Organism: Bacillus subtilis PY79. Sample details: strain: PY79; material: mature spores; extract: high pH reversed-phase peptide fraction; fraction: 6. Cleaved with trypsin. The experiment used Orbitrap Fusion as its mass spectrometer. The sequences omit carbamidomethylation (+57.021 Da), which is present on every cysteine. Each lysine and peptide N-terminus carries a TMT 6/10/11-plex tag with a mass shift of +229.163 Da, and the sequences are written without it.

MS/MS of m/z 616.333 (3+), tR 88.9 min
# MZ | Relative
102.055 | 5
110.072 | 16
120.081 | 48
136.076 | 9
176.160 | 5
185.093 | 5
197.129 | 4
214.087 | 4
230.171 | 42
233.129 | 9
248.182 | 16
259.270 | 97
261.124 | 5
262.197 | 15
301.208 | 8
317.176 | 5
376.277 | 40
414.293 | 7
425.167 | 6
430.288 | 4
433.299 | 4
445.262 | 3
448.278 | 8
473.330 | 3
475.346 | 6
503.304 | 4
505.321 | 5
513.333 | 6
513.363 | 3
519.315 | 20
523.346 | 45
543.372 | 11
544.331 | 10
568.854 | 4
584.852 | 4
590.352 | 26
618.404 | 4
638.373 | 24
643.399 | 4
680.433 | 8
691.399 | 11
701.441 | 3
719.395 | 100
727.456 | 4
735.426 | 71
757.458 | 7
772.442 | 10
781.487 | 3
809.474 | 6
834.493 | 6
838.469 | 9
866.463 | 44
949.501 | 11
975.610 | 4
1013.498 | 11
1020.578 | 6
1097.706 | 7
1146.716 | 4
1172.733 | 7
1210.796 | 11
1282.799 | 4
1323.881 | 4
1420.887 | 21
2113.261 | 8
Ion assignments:
  102.055 imm(E)
  120.081 imm(F)
  197.129 int VP
  230.171 cleaved tag
  301.208 b1
  376.277 y1
  448.278 b2
  519.315 b3
  523.346 y2
  590.352 b4
  638.373 y3
  691.399 a5
  719.395 b5
  735.426 y4
  834.493 y5
  838.469 a6
  866.463 b6
  949.501 b7-CH4SO
  1013.498 b7
Interpretation: AFAAEFM(+15.99)VPDFK [almost certain]
Modified residues: oxidation on M7
Matched intensity: 57%
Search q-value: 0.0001
Taxon: Bacillus subtilis
Neutral mass: 1845.977 Da
Order not shown by the fragments: none